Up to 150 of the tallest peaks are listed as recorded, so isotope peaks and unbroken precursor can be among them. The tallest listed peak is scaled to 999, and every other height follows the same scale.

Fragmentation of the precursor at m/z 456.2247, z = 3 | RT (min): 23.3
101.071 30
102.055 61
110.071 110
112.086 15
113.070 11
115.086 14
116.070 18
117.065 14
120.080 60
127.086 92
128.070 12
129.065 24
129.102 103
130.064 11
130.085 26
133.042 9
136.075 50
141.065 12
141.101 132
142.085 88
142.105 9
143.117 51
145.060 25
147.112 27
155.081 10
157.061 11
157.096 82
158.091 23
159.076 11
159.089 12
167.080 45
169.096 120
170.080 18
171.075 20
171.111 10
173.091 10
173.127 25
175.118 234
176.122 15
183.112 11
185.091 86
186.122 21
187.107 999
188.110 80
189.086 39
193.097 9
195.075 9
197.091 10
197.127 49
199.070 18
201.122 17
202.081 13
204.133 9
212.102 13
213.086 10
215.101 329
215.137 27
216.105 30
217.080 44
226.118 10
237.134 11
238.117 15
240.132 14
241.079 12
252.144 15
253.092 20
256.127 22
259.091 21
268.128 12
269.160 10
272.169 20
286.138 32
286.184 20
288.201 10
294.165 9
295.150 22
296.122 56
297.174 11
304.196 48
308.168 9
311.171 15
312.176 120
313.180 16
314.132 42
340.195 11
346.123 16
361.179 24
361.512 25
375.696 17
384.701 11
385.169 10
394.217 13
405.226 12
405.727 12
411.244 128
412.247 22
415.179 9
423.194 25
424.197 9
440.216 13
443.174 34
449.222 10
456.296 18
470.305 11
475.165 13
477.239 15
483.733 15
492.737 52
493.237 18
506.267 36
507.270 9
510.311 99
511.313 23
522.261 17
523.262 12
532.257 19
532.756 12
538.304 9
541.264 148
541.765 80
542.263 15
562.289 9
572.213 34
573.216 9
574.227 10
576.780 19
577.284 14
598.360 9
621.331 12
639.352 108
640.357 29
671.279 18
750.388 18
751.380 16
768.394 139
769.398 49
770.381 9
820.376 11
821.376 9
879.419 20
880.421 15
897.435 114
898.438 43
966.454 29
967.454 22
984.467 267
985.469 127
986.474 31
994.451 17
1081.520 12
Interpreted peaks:
ion	m/z
y_1 +R	175.118
y_2 +H	312.176
y_3 +V	411.244
y_4 +V	510.311
y_5 +E	639.352
y_6 +E	768.394
y_6²⁺	384.701
y_7 +E	897.435
y_7²⁺	449.222
y_8 +S	984.467
y_8²⁺	492.737
y_9 +P	1081.520
y_9²⁺	541.264
y_9³⁺	361.179
y_10²⁺ +A	576.780
b_2 +DV	215.101
b_3 +A	286.138
y_1-NH3	158.091
y_2-H2O	294.165
y_2-NH3	295.150
y_3-NH3	394.217
y_6-H2O	750.388
y_6-H2O²⁺	375.696
y_7-H2O	879.419
y_7-H2O²⁺	440.216
y_8-H2O	966.454
y_8-H2O²⁺	483.733
y_9-H2O²⁺	532.257
b_2-H2O	197.091
b_3-H2O	268.128
a_2	187.107
int(AP-CO)	141.101
int(VA-CO)	143.117
int(PS-CO)	157.096
int(PS-H2O)	167.080
int(AP)	169.096
int(VA)	171.111
int(PS)	185.091
int(SE-CO)	189.086
int(SE-H2O)	199.070
int(SE)	217.080
int(VH)	237.134
int(APS-H2O)	238.117
int(EE-H2O)	241.079
int(APS)	256.127
int(EE)	259.091
int(PSE-H2O)	296.122
int(PSE)	314.132
int(SEE)	346.123
int(APSE)	385.169
int(PSEE)	443.174
int(SEEE)	475.165
int(PSEEE)	572.213
int(PSEEEV)	671.279
E immonium	102.055
H immonium	110.071
R-NH3 immonium	112.086
int(AP-CO) isotope	142.105
y_1 isotope	176.122
a_2 isotope	188.110
b_2 isotope	216.105
y_2 isotope	313.180
y_9³⁺ isotope	361.512
y_3 isotope	412.247
y_8²⁺ isotope	493.237
y_4 isotope	511.313
y_9-H2O²⁺ isotope	532.756
y_9²⁺ isotope	541.765
y_9²⁺ 2nd isotope	542.263
int(PSEEE) isotope	573.216
y_10²⁺ isotope	577.284
y_5 isotope	640.357
y_6 isotope	769.398
y_7-H2O isotope	880.421
y_7 isotope	898.438
y_8-H2O isotope	967.454
y_8 isotope	985.469
y_8 2nd isotope	986.474
Rank 1: DVAPSEEEVVHR
Confidence: 99%
Modified residues: none | Molecular formula: C57H91N17O22 | Precursor mass error: -0.1 ppm | Cleavages seen: 10 of 11 | Species: Phaeodactylum tricornutum | Residues whose order the peaks leave open: D1-V2

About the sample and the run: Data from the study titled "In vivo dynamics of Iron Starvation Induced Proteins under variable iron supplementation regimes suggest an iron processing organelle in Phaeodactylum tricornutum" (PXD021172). Sample: Phaeodactylum tricornutum. Conditions of this sample: material: cells. The digest was prepared with trypsin. These spectra were measured on Q Exactive Plus.